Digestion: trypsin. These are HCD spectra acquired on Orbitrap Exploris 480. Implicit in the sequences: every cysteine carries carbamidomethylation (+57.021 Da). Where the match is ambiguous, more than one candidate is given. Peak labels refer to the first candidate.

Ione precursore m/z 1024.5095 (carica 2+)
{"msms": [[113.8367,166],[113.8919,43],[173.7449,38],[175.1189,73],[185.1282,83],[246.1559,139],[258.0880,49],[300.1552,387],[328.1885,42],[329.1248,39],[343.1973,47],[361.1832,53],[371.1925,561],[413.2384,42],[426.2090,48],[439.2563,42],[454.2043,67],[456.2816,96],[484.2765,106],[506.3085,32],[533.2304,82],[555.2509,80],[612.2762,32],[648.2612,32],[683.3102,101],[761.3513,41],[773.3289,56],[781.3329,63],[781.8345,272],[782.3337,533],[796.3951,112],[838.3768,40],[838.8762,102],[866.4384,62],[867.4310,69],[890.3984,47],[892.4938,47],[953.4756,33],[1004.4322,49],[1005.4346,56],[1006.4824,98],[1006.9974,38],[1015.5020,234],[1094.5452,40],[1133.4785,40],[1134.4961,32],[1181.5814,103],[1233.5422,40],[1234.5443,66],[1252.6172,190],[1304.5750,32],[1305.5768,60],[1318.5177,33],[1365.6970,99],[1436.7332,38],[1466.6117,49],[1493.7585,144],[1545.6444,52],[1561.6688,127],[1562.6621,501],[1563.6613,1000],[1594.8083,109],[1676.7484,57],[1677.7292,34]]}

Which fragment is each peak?
175.1189 (y1) | 506.3085 (y4) | 892.4938 (y8) | 1094.5452 (y10) | 1181.5814 (y11) | 1252.6172 (y12) | 1365.6970 (y13) | 1436.7332 (y14) | 1493.7585 (y15) | 1594.8083 (y16) | 866.4384 (y17++) | 953.4756 (y19++) | 454.2043 (b5) | 555.2509 (b6) | 612.2762 (b7) | 683.3102 (b8) | 796.3951 (b9) | 867.4310 (b10) | 426.2090 (a5) | 1015.5020 (p-H2O++) | 300.1552 (internal AVE) | 343.1973 (internal TGAI) | 371.1925 (internal AVEA) | 413.2384 (internal VEAL)

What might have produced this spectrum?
{"AASSHTGAIASSDSAVEALFR": "99%"}

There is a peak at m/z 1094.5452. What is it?
m/z 1094.5452: y10, the last 10 residues (SDSAVEALFR), charge 1+.

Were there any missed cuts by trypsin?
The peptide contains none.

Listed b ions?
b5, b6, b7, b8, b9 and b10.